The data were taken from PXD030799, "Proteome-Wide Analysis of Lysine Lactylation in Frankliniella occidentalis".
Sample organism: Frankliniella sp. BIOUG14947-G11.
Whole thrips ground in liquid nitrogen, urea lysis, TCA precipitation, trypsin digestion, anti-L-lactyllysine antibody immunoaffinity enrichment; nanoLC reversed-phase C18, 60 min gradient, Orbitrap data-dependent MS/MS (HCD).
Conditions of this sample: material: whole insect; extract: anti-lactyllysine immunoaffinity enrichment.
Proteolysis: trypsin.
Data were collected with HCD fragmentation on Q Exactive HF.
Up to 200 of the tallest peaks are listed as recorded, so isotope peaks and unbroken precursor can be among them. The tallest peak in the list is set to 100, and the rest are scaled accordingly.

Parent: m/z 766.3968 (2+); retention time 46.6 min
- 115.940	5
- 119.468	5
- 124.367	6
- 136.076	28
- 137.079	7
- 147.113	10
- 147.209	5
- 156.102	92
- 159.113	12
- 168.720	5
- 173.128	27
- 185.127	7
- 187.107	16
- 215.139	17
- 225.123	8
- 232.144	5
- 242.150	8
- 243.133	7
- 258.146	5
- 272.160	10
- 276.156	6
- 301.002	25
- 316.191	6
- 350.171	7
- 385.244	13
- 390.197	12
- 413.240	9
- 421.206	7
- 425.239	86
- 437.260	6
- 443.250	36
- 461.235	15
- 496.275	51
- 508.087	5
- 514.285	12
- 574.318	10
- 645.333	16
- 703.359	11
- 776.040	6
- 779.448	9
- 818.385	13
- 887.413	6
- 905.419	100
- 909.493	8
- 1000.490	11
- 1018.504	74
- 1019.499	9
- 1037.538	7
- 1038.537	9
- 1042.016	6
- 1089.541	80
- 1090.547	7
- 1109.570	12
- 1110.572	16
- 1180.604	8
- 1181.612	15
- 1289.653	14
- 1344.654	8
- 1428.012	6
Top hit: ELK[Lactyl]ALSDELANEK
Reliability: strong
Alternative assignments: nothing close
Modified residues: lactylation on K3 | Molecular formula: C65H110N16O26 | Precursor mass error: +0.9 ppm | Intensity explained: 62% | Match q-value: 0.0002 | Neutral mass: 1530.779 Da | Residues the ladder does not order: E1-L2
Interpreted peaks: [(147.113, "y1"), (276.156, "y2"), (390.197, "y3"), (461.235, "y4"), (574.318, "y5"), (703.359, "y6"), (818.385, "y7"), (905.419, "y8"), (1018.504, "y9"), (1089.541, "y10"), (1289.653, "y11"), (645.333, "y11++"), (243.133, "b2"), (443.250, "b3"), (514.285, "b4"), (258.146, "y2-H2O"), (887.413, "y8-H2O"), (1000.490, "y9-H2O"), (225.123, "b2-H2O"), (425.239, "b3-H2O"), (496.275, "b4-H2O"), (215.139, "a2"), (185.127, "AL internal"), (272.160, "K[Lactyl]A internal"), (385.244, "LK[Lactyl]A internal"), (1019.499, "y9 M+1"), (1090.547, "y10 M+1")]